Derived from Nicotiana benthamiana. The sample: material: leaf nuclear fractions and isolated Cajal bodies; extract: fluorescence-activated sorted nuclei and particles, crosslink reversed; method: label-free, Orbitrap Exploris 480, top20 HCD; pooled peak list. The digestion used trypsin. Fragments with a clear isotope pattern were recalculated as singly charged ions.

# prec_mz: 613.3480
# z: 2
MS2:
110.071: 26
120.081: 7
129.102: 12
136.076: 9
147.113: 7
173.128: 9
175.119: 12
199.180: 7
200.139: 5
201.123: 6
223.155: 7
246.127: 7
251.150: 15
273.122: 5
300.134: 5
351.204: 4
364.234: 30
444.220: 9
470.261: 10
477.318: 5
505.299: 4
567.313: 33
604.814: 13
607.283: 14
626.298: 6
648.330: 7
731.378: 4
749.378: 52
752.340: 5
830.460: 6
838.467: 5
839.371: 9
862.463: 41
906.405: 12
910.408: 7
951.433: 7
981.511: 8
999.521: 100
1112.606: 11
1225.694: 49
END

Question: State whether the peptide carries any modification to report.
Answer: No, none to report.

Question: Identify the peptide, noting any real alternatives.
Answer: {"ILHLTETAATR": "99%"}

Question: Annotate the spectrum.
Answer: Imm-H at 110.071; y1 at 175.119; a2 at 199.180; int. LH-CO at 223.155; int. LH at 251.150; b3 at 364.234; b4 at 477.318; y6 at 648.330; y7 at 749.378; y8 at 862.463; y9-H2O at 981.511; y9 at 999.521; y10 at 1112.606; precursor at 1225.694

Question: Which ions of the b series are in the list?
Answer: b3 and b4.

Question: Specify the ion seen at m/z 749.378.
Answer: The ion y7 accounts for m/z 749.378: the last 7 residues (TETAATR), charge 1+.

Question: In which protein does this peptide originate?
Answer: Nuclear pore complex protein TPRa (NbTPRa, W6JLY5), residues 151 to 161 (not unique: other genes encoding it, 1).

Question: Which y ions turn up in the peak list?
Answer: y1, y6, y7, y8, y9 and y10.